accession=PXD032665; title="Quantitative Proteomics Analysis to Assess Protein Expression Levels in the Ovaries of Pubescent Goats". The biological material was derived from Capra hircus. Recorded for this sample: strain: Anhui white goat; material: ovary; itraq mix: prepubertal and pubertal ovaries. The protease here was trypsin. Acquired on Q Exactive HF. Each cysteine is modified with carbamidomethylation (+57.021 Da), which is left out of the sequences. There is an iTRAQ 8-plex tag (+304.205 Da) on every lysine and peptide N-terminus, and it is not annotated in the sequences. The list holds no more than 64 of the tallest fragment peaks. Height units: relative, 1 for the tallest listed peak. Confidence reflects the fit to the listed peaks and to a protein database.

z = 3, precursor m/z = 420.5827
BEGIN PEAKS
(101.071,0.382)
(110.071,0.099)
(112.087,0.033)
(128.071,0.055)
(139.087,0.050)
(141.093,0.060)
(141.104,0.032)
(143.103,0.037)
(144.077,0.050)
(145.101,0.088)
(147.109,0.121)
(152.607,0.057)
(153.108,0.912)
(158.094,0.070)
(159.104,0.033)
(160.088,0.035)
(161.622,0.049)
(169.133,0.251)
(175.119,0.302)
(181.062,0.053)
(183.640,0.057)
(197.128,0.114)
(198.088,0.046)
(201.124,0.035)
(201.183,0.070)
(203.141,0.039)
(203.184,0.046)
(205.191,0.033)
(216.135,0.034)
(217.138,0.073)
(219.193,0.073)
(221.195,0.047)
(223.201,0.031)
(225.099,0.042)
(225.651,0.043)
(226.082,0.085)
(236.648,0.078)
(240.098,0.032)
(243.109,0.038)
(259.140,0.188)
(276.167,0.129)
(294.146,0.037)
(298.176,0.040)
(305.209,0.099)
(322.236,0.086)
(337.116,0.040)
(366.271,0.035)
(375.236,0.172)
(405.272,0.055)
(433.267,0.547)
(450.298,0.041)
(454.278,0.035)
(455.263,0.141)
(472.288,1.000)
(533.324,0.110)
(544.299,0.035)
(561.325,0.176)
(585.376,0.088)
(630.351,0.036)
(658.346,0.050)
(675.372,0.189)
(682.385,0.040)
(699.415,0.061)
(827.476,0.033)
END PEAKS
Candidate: QQNLPVTR
Probability: 0.99
Modifications: only the fixed ones; Formula: C47[13C]7H94N17[15N]O16; Calculated monoisotopic mass: 1258.7300 Da; Precursor mass error: -3.0 ppm; Backbone bonds with an ion: 7 of 7; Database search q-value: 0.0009; From protein: Sec1 family domain-containing protein 1 (SCFD1, A0A452FXC0); Location: 541-548; Protein's organism: Capra hircus
Fragment ions:
| m/z | ion |
|---|---|
| 101.071 | imm Q |
| 112.087 | imm R-NH3 |
| 158.094 | y1-NH3 |
| 169.133 | internal PV-CO |
| 175.119 | y1 |
| 197.128 | internal PV |
| 201.124 | internal VT |
| 236.648 | y4(2+) |
| 243.109 | internal QN |
| 259.140 | y2-NH3 |
| 276.167 | y2 |
| 298.176 | internal PVT |
| 375.236 | y3 |
| 405.272 | a1 |
| 433.267 | b1 |
| 454.278 | y4-H2O |
| 455.263 | y4-NH3 |
| 472.288 | y4 |
| 544.299 | b2-NH3 |
| 561.325 | b2 |
| 585.376 | y5 |
| 658.346 | b3-NH3 |
| 675.372 | b3 |
| 682.385 | y6-NH3 |
| 699.415 | y6 |
| 827.476 | y7 |